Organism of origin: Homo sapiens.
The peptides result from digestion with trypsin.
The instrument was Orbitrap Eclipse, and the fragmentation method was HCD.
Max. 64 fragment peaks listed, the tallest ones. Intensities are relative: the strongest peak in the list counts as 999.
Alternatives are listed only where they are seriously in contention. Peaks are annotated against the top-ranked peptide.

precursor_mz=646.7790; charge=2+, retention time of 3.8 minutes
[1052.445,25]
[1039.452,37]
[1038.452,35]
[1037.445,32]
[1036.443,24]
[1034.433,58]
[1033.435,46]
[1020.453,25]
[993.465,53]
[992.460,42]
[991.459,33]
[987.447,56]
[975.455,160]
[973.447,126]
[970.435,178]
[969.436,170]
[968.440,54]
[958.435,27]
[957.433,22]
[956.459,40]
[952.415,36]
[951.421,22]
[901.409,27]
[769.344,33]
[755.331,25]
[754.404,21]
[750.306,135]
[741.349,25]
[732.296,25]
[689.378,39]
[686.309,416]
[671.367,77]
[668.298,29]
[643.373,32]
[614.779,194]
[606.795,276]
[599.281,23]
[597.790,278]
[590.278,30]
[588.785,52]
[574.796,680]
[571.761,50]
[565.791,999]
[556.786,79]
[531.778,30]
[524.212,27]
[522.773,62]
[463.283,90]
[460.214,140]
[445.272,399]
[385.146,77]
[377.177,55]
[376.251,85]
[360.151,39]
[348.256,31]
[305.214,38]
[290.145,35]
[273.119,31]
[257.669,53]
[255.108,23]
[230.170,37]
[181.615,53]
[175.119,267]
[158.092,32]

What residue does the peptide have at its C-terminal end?
That is arginine (R).

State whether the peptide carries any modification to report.
Modified: yes (a TMTpro tag on the N-terminus, phosphorylation on S2 and oxidation on M5).

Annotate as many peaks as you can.
y1-NH3 158.092; y1 175.119; y2-NH3 273.119; y2 290.145; intact tag 305.214; a1 348.256; y3-NH3 360.151; b1 376.251; y3 377.177; b2-H3PO4 445.272; y4-CH4SO 460.214; y4 524.212; parent-H3PO4++ 597.790; parent-CH4SO++ 614.779; b4-H3PO4 671.367; y6-CH4SO 686.309; y6-H2O 732.296; a4 741.349; y6 750.306; b4 769.344; b7-H3PO4 1020.453

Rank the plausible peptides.
#1 [+304.2071]-AS[+79.9663]PEM[+15.9949]SDR (confident, 99%)

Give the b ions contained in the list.
b1 and b4.

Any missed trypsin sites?
Missed cleavages: none.